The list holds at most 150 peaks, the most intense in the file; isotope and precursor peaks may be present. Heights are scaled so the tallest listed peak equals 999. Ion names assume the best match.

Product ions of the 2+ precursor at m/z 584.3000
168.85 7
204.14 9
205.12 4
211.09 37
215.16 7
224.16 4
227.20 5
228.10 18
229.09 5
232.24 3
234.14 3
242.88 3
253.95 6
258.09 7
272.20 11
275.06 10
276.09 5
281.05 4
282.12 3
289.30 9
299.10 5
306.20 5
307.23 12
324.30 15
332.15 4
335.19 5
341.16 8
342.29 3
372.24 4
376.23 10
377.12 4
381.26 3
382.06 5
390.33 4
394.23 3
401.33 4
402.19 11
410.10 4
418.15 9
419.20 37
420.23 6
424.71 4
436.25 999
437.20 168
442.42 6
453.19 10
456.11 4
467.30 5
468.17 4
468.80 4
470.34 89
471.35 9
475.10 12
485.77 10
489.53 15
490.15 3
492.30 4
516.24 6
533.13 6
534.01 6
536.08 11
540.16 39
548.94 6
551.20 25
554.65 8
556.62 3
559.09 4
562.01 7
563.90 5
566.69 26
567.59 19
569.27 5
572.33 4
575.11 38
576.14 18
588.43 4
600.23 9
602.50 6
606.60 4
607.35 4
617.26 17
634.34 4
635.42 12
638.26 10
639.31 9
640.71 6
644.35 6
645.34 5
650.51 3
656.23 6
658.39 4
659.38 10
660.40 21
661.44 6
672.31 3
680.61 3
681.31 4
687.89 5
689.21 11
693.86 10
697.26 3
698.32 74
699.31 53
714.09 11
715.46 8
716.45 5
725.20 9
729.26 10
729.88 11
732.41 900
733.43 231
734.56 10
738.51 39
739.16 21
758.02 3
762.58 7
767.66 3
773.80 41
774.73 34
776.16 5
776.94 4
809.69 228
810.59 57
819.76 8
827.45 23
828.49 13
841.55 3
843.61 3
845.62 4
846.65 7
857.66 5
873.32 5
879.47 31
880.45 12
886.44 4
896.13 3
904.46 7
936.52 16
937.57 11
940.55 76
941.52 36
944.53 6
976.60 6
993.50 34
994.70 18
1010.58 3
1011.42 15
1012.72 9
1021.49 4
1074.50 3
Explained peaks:
211.09 → b2-NH3
419.20 → y4-NH3
420.23 → y4-NH3 isotope
436.25 → y4
437.20 → y4 isotope
470.34 → b4
471.35 → b4 isotope
551.20 → y5
698.32 → y6
732.41 → b6
733.43 → b6 isotope
827.45 → y7
828.49 → y7 isotope
879.47 → b7
880.45 → b7 isotope
940.55 → y8
941.52 → y8 isotope
993.50 → b9
994.70 → b9 isotope
Plausible peptides: {"ARLEFDFGGR": "99%"}
Theoretical neutral mass: 1166.5833 Da; Precursor mass error: +1.9 ppm; Explained intensity: 67%; Backbone bonds with an ion: 7 of 9; Source protein: DNA-directed RNA polymerase subunit beta' (rpoC, A0A9X5LVD1); Protein positions: 1066-1075; Measured neutral mass: 1166.585 Da

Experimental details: The analysed material came from Cutibacterium granulosum DSM 20700. Digestion was done with trypsin. Setup: Orbitrap Fusion Lumos, CID. Expect fragment mass errors of up to 0.5 m/z.